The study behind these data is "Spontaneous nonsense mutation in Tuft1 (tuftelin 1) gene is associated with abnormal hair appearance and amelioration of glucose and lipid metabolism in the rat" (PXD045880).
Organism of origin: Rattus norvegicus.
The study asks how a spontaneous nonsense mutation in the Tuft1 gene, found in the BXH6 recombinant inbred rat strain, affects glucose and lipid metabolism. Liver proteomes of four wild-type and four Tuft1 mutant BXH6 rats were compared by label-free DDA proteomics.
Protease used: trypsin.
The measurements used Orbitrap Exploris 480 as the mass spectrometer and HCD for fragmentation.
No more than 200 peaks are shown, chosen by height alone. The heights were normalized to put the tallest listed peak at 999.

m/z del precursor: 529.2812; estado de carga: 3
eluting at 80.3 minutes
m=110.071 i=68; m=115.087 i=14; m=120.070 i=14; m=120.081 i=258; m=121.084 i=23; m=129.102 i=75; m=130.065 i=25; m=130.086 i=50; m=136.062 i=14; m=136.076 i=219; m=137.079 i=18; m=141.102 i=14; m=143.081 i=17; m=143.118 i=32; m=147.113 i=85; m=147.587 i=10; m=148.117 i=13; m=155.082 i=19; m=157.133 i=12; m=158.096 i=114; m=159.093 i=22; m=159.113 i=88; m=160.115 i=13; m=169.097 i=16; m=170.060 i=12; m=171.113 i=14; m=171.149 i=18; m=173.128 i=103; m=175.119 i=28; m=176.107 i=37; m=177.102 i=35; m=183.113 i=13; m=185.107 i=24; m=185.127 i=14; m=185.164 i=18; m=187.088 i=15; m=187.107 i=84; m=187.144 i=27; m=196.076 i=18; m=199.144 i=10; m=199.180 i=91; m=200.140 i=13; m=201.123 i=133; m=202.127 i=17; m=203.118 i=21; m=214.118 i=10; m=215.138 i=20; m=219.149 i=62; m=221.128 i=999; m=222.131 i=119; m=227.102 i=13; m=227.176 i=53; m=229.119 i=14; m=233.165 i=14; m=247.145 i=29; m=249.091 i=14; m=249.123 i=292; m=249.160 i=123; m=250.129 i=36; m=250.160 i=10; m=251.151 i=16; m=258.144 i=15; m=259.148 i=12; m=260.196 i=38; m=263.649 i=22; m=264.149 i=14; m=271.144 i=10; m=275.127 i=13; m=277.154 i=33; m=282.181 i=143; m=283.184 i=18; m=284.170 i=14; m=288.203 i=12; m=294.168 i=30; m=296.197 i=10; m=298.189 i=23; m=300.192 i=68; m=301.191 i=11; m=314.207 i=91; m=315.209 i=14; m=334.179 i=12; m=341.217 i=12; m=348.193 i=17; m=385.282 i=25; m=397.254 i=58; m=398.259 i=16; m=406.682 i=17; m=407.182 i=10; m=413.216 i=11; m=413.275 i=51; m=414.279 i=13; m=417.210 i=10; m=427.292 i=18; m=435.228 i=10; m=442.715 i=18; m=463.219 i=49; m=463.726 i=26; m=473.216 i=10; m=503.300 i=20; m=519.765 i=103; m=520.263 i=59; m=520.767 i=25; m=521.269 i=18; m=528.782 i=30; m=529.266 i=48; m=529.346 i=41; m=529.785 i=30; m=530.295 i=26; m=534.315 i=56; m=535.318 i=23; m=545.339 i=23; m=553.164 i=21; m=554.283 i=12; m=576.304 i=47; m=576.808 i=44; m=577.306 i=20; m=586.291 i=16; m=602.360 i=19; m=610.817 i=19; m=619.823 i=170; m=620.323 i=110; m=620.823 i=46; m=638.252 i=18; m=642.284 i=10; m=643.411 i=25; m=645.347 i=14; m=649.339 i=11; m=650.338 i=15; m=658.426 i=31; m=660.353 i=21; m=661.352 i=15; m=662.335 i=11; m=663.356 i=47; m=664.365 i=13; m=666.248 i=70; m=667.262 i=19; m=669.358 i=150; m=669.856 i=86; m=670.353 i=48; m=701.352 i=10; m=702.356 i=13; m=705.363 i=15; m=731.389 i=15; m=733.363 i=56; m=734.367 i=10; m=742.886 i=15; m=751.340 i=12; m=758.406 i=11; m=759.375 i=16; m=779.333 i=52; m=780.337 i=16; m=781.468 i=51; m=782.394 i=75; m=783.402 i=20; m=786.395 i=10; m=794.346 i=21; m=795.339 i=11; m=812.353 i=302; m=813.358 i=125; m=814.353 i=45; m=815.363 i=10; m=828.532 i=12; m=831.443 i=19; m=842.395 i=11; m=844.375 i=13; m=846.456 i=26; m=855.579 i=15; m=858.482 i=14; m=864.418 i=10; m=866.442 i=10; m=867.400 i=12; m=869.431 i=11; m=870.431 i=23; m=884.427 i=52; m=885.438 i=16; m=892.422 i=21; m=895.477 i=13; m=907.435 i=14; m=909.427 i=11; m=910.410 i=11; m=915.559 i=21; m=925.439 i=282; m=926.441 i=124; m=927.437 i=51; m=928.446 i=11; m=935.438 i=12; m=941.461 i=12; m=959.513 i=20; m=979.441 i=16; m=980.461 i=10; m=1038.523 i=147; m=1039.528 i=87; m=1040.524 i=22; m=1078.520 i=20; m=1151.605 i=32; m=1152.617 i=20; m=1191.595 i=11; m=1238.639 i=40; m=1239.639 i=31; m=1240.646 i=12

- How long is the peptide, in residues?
  13 residues.

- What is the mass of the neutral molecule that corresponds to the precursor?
  (m/z − 1.00728) × 3 = 1584.822 Da.

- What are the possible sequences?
  TFVSLLIC[Methylthio]EHHLK (confident, 99%)

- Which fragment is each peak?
  110.071 (imm H); 120.081 (imm F); 121.084 (imm F iso1); 129.102 (y(1)-H2O); 130.086 (y(1)-NH3); 147.113 (y(1)); 148.117 (y(1) iso1); 159.113 (internal VS-CO); 160.115 (internal VS-CO iso1); 169.097 (internal VS-H2O); 173.128 (internal SL-CO); 183.113 (internal SL-H2O); 187.107 (internal VS); 199.180 (internal LL-CO); 201.123 (internal SL); 202.127 (internal SL iso1); 219.149 (internal FV-CO); 221.128 (a(2)); 222.131 (a(2) iso1); 227.176 (internal LL); 247.145 (internal FV); 249.123 (b(2)); 250.129 (b(2) iso1); 251.151 (internal HL); 260.196 (y(2)); 275.127 (internal HH); 282.181 (internal VSL-H2O); 283.184 (internal VSL-H2O iso1); 296.197 (internal SLL-H2O); 300.192 (internal VSL); 314.207 (internal SLL); 315.209 (internal SLL iso1); 348.193 (b(3)); 397.254 (y(3)); 398.259 (y(3) iso1); 406.682 (y(6)++); 407.182 (y(6)++ iso1); 413.275 (internal VSLL); 414.279 (internal VSLL iso1); 417.210 (b(4)-H2O); 427.292 (internal SLLI); 435.228 (b(4)); 463.219 (y(7)++); 519.765 (y(8)++); 520.263 (y(8)++ iso1); 520.767 (y(8)++ iso2); 521.269 (y(8)++ iso3); 534.315 (y(4)); 535.318 (y(4) iso1); 553.164 (internal C[Methylthio]EHH); 576.304 (y(9)++); 576.808 (y(9)++ iso1); 577.306 (y(9)++ iso2); 586.291 (b(10)-H2O++); 610.817 (y(10)-H2O++); 619.823 (y(10)++); 620.323 (y(10)++ iso1); 620.823 (y(10)++ iso2); 645.347 (y(5)-H2O); 660.353 (y(11)-H2O++); 663.356 (y(5)); 664.365 (y(5) iso1); 669.358 (y(11)++); 669.856 (y(11)++ iso1); 670.353 (y(11)++ iso2); 742.886 (y(12)++); 794.346 (y(6)-H2O); 812.353 (y(6)); 813.358 (y(6) iso1); 907.435 (y(7)-H2O); 925.439 (y(7)); 926.441 (y(7) iso1); 927.437 (y(7) iso2); 928.446 (y(7) iso3); 1038.523 (y(8)); 1039.528 (y(8) iso1); 1040.524 (y(8) iso2); 1151.605 (y(9)); 1152.617 (y(9) iso1); 1238.639 (y(10)); 1239.639 (y(10) iso1); 1240.646 (y(10) iso2)

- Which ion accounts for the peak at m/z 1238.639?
  The ion at m/z 1238.639 is y(10), corresponding to the last 10 residues (SLLICEHHLK), charge 1+.

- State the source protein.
  RNA helicase (Rig1, A0A8I6GKW7), residues 272 to 284 (not unique: other genes encoding it, 1).